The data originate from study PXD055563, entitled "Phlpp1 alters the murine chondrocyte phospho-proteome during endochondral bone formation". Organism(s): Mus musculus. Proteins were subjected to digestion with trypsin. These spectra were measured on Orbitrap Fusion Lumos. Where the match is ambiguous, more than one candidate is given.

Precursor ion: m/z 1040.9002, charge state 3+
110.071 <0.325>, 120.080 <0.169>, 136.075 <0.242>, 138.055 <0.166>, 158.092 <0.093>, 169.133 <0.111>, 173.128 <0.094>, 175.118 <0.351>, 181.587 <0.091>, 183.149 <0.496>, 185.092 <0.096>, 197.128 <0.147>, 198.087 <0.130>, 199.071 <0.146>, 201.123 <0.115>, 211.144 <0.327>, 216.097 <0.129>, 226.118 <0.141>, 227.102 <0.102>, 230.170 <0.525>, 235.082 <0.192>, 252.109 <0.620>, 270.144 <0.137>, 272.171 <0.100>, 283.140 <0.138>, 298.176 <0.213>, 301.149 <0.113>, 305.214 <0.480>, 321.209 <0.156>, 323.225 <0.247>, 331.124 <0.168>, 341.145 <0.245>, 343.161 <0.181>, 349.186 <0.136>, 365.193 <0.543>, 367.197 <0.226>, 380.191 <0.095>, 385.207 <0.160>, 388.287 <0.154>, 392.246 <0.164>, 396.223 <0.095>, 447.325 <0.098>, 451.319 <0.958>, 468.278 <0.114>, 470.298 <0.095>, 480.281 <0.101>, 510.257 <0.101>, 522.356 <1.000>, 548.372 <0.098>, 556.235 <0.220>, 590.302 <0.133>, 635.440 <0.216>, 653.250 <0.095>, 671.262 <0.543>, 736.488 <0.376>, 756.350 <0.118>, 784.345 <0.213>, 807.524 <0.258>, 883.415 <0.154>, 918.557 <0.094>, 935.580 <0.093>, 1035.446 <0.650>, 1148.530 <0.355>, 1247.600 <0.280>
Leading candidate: NHLPQDSQDLVLGGDVPISSIQATIAK[TMTpro]
Conf.: 0.90
Formula: C130[13C]7H227N35[15N]2O45; Theoretical neutral mass: 3119.6787 Da; Error: +0.0 ppm; Matched intensity: 69%; Source protein: Tyrosine-protein phosphatase non-receptor type 23 (Ptpn23, Q6PB44); Position in protein: 1534-1560; Residues whose order the peaks leave open: N1-H2, P4-Q5, D6-D9, L12-I21
Fragment matches:
- immonium H, 110.07
- int(VP-CO), 169.13
- int(IS-CO), 173.13
- int(LP-CO), 183.15
- int(VP), 197.13
- int(SQ-H2O), 198.09
- int(IS), 201.12
- int(LP), 211.14
- int(SQ), 216.10
- int(PQ), 226.12
- b2-NH3, 235.08
- b2, 252.11
- int(QAT-H2O), 283.14
- int(PIS), 298.18
- int(QAT), 301.15
- tag ion, 305.21
- int(QDS), 331.12
- int(PQD), 341.15
- int(LGGD), 343.16
- b3, 365.19
- int(PISS), 385.21
- y1, 451.32
- y2, 522.36
- int(PQDSQ), 556.24
- b5, 590.30
- y3, 635.44
- int(PQDSQD), 671.26
- y4, 736.49
- y5, 807.52
- y6-NH3, 918.56
- y6, 935.58
- b9, 1035.45
- b10, 1148.53
- b11, 1247.60